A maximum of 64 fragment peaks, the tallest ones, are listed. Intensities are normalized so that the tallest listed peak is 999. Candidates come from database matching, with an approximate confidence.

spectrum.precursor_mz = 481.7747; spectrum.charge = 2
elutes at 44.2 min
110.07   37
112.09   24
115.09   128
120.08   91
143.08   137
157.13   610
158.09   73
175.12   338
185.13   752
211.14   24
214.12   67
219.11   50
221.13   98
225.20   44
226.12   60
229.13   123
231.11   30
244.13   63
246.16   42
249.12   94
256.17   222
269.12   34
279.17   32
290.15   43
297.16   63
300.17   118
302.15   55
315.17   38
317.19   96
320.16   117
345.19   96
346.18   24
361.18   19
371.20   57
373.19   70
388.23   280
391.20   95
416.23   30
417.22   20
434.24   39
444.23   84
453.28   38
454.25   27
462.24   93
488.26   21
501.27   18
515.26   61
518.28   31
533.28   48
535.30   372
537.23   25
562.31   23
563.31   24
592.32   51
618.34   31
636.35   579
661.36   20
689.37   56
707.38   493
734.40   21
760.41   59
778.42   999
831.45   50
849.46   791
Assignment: IAAATFAAAR
How sure: 99%
Formula: C43H71N13O12
Theoretical neutral mass: 961.5345 Da
Intensity explained: 89%
Bond coverage: 9 of 9
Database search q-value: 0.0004
Residues whose order the peaks leave open: none
Fragment ions: {"y1": 175.12, "y2": 246.16, "y3": 317.19, "y4": 388.23, "y5": 535.30, "y6": 636.35, "y7": 707.38, "y8": 778.42, "y9": 849.46, "b2": 185.13, "b3": 256.17, "y1-NH3": 158.09, "y2-NH3": 229.13, "y3-NH3": 300.17, "y4-NH3": 371.20, "y5-NH3": 518.28, "y6-H2O": 618.34, "y7-H2O": 689.37, "y7-H2O²⁺": 345.19, "y8-H2O": 760.41, "y9-H2O": 831.45, "y9-H2O²⁺": 416.23, "a2": 157.13, "int. AA-CO": 115.09, "int. AA": 143.08, "int. AAA": 214.12, "int. FA": 219.11, "int. TF-CO": 221.13, "int. AAT-H2O": 226.12, "int. TF-H2O": 231.11, "int. AAT": 244.13, "int. TF": 249.12, "int. FAA": 290.15, "int. ATF-H2O": 302.15, "int. AAAT": 315.17, "int. ATF": 320.16, "int. FAAA": 361.18, "int. AATF": 391.20, "immonium R-NH3": 112.09, "immonium F": 120.08}

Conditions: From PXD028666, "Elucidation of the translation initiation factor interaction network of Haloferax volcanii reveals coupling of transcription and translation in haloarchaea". Organism(s): Haloferax volcanii. The proteins had been digested by trypsin. The instrument was LTQ Orbitrap Velos, and the fragmentation method was HCD.